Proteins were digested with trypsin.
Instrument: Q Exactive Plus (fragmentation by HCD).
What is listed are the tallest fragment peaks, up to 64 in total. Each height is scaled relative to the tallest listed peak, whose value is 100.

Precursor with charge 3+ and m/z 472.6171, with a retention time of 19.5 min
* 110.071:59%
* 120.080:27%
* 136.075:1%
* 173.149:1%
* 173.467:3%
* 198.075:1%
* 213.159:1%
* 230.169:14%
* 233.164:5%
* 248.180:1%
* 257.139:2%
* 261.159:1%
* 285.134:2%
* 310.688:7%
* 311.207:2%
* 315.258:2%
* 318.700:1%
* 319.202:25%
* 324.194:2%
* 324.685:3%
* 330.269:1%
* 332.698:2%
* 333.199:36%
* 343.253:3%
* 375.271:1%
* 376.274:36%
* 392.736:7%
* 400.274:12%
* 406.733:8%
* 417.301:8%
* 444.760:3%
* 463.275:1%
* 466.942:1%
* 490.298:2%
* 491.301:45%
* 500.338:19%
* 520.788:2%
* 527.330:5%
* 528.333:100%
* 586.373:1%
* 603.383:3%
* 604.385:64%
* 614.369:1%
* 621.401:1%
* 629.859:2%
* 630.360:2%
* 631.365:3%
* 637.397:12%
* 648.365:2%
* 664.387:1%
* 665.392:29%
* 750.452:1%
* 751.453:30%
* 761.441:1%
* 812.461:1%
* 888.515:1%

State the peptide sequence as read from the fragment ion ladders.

The 3+ precursor ion, m/z 472.6171, has neutral mass 1414.829 Da.

Start at 19.018 (water plus a proton) and follow the y series from the C-terminus:
y1 376.274: +357.256 = K(+229.16)
y2 491.301: +115.027 = D
y3 604.385: +113.084 = L/I
y4 751.453: +147.068 = F
y5 888.515: +137.062 = H
Delta (MH+ - last y): 527.32 = a gap that this step does not resolve

Take a proton (1.007) as the start and read the b series from the N-terminus:
b1 343.253: +342.246 = L/I with the terminal +229.16
b2 400.274: +57.021 = G
b3 528.333: +128.059 = Q
b4 665.392: +137.059 = H
b5 812.461: +147.069 = F
MH+ minus water minus the last b ion: 585.37 = a gap that this step does not resolve

The match is the peptide (tmt)-LGQHFLDK(tmt). Its calculated mass is 1414.834 Da. Note that the steps do not separate L from I.

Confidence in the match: 99%
Annotated peaks: b3 528.333, y3 604.385, imm. H 110.071, y2 491.301, y1 376.274, b4 2+ 333.199, y4 751.453, b4 665.392, imm. F 120.080, a3 500.338, tag ion 230.169, b2 400.274, a4 637.397, b5 2+ 406.733, internal-FL-CO 233.164, b1 343.253, b4-NH3 2+ 324.685, y5 2+ 444.760, b4-NH3 648.365, internal-HF-CO 257.139, b7 2+ 520.788, internal-HF 285.134, a1 315.258, b4-H2O 2+ 324.194, b5 812.461, b6 2+ 463.275, y5 888.515, y3-H2O 586.373, parent-NH3 3+ 466.942, internal-FL 261.159